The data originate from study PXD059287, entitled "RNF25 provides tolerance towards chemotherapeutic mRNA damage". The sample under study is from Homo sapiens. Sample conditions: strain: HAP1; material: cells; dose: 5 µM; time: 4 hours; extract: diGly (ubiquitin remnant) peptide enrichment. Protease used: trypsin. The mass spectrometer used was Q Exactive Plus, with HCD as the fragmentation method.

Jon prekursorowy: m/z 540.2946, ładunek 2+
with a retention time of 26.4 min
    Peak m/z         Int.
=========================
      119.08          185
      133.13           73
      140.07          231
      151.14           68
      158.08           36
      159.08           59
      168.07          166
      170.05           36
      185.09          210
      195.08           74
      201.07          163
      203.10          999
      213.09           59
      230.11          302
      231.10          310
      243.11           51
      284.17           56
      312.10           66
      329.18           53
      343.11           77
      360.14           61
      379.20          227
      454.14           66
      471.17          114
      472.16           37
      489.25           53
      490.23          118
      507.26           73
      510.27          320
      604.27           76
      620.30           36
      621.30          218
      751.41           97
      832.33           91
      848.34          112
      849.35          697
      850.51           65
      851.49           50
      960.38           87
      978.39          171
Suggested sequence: TQVLQPEEK[Label:13C(6)15N(2)]
How sure: 99%
Close rivals: -
Mods: a heavy SILAC label on K9
Formula: C40[13C]6H78N10[15N]2O17
Calculated mass: 1078.5750 Da
Share of listed intensity explained: 18%
Bond coverage: 4 of 8
Organism: Homo sapiens
Stretches of unproven order: T1-Q2, L4-Q5, P6-E7, E8-K9
Explained peaks:
m/z 213.09: b2-NH3
m/z 230.11: b2
m/z 284.17: y2
m/z 329.18: b3
m/z 510.27: y4
m/z 621.30: y5-NH3
m/z 751.41: y6